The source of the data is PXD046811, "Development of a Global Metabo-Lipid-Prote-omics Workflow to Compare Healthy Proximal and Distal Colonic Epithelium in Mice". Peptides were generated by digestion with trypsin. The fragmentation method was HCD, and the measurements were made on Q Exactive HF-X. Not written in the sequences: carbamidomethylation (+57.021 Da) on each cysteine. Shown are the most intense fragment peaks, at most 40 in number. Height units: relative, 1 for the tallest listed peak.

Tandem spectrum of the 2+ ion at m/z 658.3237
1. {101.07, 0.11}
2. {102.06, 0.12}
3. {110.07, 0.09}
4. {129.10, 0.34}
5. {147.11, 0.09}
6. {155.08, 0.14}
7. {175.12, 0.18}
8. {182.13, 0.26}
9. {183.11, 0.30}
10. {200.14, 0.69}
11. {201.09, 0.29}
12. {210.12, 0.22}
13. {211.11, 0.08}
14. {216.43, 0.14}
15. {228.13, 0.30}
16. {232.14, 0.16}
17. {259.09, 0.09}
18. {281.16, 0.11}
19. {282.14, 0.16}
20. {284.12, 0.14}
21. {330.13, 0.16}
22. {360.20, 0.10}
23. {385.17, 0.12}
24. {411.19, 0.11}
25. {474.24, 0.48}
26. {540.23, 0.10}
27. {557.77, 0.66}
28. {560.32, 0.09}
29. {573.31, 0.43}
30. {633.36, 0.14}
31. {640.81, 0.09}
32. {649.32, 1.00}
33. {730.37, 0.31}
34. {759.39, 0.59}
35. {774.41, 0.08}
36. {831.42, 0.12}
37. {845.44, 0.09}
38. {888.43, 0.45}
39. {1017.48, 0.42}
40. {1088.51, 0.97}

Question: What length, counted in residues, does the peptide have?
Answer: Residues: 11.

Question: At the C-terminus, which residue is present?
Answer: Arginine, written R.

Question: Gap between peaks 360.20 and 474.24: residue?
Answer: The match is asparagine (N): gap 114.04, residue mass 114.04.

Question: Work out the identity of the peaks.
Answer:
y1: 175.12
y2: 232.14
y3: 360.20
y4: 474.24
y5: 573.31
y6: 759.39
y7: 888.43
y8: 1017.48
y9: 1088.51
b2: 228.13
b2-H2O: 210.12
b2-NH3: 211.11
b3-H2O: 281.16
b3-NH3: 282.14
b4-NH3: 411.19
b5-NH3: 540.23
a1: 101.07
a2: 200.14
p-H2O(2+): 649.32
int(AE): 201.09
int(EE): 259.09
int(AEE): 330.13
immonium E: 102.06

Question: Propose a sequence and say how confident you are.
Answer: QVAEEWVNQGR, probability 99%

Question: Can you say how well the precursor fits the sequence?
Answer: Theory gives m/z 658.3231; the error is then +0.9 ppm.

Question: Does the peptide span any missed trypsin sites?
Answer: No site was missed.

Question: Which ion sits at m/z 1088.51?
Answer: Ion: y9. m/z: 1088.51. Corresponds to the last 9 residues (AEEWVNQGR), charge 1+.

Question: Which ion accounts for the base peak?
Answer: You are looking at p-H2O(2+) at m/z 649.32, which corresponds to the whole peptide after loss of water.